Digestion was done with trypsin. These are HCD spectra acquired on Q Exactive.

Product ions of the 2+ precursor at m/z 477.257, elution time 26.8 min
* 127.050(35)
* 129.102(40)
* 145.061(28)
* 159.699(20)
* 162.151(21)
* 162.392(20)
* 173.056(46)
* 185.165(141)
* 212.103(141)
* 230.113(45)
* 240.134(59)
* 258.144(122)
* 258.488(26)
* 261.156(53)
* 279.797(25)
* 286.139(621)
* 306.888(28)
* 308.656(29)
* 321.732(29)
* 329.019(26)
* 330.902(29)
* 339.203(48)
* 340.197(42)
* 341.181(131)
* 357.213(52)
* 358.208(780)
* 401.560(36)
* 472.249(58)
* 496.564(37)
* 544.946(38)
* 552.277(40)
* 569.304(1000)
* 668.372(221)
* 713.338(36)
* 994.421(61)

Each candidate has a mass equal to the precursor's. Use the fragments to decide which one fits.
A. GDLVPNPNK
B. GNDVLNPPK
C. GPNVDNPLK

The answer is A. Matched fragment ions of the b and y series: 7 for A, 0 for B and 0 for C.

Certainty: 0.99
Peak labels: y2 = 261.156; y3 = 358.208; y4 = 472.249; y5 = 569.304; y6 = 668.372; b2 = 173.056; b3 = 286.139; y1-H2O = 129.102; y3-H2O = 340.197; y3-NH3 = 341.181; y5-NH3 = 552.277; a2 = 145.061; a3 = 258.144; internal PN = 212.103